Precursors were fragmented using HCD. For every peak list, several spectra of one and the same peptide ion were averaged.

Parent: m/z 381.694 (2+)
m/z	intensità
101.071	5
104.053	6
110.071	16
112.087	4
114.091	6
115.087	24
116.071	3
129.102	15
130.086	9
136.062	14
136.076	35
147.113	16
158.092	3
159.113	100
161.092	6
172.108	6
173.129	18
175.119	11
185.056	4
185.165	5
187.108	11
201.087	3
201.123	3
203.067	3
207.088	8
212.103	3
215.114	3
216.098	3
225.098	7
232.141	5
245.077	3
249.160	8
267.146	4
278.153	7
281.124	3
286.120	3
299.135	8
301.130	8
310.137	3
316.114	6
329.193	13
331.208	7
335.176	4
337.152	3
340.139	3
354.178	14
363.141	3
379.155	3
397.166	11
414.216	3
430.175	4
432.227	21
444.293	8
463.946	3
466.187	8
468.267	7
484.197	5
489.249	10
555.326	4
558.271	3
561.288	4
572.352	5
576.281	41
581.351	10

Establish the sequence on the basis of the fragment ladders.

Converting the precursor at m/z 381.694 (2+) to neutral mass gives 761.373 Da.

y ladder, starting at 19.018 for water plus a proton, read from the C-terminus:
y1 147.113: +128.095 = K
y2 278.153: +131.040 = M
y3 335.176: +57.023 = G
y4 432.227: +97.051 = P
y5 489.249: +57.022 = G
y6 576.281: +87.032 = S
Last y ion to whole peptide (MH+): 186.10 = possibly S + V

Result: {186.10}SGPGMK, incomplete where a mass is shown.

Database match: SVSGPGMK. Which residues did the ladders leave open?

The gap of 186.10 is SV, calculated 186.100.
Its calculated mass is 761.374 Da, and the precursor gives 761.373.

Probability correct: 99%
Ions assigned: 104.053 -> Imm-M, 129.102 -> y1-H2O, 130.086 -> y1-NH3, 147.113 -> y1, 159.113 -> a2, 187.108 -> b2, 212.103 -> internal-GPG, 278.153 -> y2, 286.120 -> internal-PGM, 299.135 -> internal-SGPG, 335.176 -> y3, 414.216 -> y4-H2O, 432.227 -> y4, 489.249 -> y5, 558.271 -> y6-H2O, 576.281 -> y6